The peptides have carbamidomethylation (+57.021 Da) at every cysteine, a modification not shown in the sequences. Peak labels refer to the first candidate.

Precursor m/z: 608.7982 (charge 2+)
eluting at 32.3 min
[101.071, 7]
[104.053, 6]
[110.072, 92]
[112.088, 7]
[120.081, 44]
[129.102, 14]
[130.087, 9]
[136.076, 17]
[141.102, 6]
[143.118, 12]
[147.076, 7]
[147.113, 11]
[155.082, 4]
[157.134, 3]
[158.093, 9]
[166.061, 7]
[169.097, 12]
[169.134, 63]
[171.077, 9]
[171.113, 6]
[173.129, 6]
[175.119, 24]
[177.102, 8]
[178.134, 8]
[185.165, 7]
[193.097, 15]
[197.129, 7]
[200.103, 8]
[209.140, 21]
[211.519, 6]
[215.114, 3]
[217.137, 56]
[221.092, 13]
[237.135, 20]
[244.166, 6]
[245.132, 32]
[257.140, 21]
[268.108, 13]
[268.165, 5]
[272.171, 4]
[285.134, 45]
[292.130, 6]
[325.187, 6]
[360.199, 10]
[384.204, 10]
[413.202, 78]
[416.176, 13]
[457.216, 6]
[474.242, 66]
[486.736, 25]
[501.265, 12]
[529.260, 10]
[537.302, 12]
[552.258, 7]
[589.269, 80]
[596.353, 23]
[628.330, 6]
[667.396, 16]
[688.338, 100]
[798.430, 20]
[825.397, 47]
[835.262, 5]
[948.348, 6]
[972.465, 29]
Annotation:
104.05  Imm-M
110.07  Imm-H
112.09  Imm-R-NH3
120.08  Imm-F
158.09  y1-NH3+
175.12  y1+
209.14  int HV-CO
215.11  y2-NH3+
217.14  a2+
237.14  int HV
245.13  b2+
257.14  int FH-CO
285.13  int FH
360.20  y4+
384.20  int FHV
413.20  y8++
416.18  int MFH
457.22  y5-NH3+
474.24  y5+
486.74  y9++
501.27  a4+
529.26  b4+
552.26  y10++
589.27  y6+
628.33  b5+
688.34  y7+
825.40  y8+
972.47  y9+
Putative IDs:
1) LMFHVDNGAGR (confidence 99%)
Modifications: none
Calculated mass: 1215.5819 Da
Error: -0.0 ppm
Bonds covered: 8 of 10
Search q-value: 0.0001
Source protein: Laminin subunit alpha-2 (LAMA2, P24043)
Measured neutral mass: 1215.582 Da

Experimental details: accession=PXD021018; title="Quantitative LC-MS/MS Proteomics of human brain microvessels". The sample originates from Homo sapiens. Recorded for this sample: material: brain microvessels; extract: tryptic peptides (FASP). The digest was prepared with trypsin. The instrument in this experiment was Q Exactive HF; ions were fragmented by HCD.